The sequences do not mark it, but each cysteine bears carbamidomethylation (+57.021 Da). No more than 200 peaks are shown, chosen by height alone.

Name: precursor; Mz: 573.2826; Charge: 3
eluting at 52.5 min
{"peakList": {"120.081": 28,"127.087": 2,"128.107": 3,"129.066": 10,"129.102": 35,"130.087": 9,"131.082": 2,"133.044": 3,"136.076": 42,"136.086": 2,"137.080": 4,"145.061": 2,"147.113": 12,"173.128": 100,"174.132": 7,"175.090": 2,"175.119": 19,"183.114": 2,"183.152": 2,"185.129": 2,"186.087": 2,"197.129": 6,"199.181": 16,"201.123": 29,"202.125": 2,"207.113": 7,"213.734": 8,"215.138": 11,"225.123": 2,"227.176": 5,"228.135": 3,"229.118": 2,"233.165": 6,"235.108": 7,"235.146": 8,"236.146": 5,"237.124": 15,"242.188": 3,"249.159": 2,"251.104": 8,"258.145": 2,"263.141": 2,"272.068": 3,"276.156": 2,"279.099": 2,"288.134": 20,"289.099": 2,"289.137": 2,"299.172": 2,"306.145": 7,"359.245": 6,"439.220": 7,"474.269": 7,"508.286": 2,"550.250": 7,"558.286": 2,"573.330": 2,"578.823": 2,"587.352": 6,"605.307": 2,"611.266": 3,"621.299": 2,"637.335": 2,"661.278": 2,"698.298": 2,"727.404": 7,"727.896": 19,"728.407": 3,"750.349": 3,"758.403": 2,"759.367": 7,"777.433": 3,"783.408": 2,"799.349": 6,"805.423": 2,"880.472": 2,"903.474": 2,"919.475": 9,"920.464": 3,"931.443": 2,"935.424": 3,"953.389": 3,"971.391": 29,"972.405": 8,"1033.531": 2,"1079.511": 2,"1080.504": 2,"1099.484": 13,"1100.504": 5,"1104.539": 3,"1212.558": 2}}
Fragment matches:
173.128: a2
136.076: immonium Y
129.102: y1-18
971.391: y9
201.123: b2
120.081: immonium F
288.134: internal ASF-18
1099.484: y10
147.113: y1
919.475: b9
130.087: y1-17
251.104: internal DY-28
235.108: internal SF
550.250: y10^2+
439.220: y3
759.367: y14^2+
207.113: internal SF-28
174.132: a2 isotope
306.145: internal ASF
799.349: y7
137.080: immonium Y isotope
242.188: internal IK
953.389: y9-18
611.266: y5
750.349: y14-18^2+
258.145: y2-18
202.125: b2 isotope
276.156: y2
1212.558: y11
185.129: internal LA
183.114: b2-18
289.137: internal ASF-18 isotope
698.298: y6
145.061: internal SG
279.099: internal DY
Match: SLASFIKGDTSGDYEK (0.99)
Modified residues: none
Chemical formula: C75H116N18O28
Calculated mass: 1716.8206 Da
Intensity explained: 63%
Backbone bonds with an ion: 10 of 15

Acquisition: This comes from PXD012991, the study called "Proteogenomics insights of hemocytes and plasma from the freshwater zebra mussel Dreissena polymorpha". The sample was obtained from Dreissena polymorpha. enzyme=trypsin. Mass spectrometer used: Q Exactive.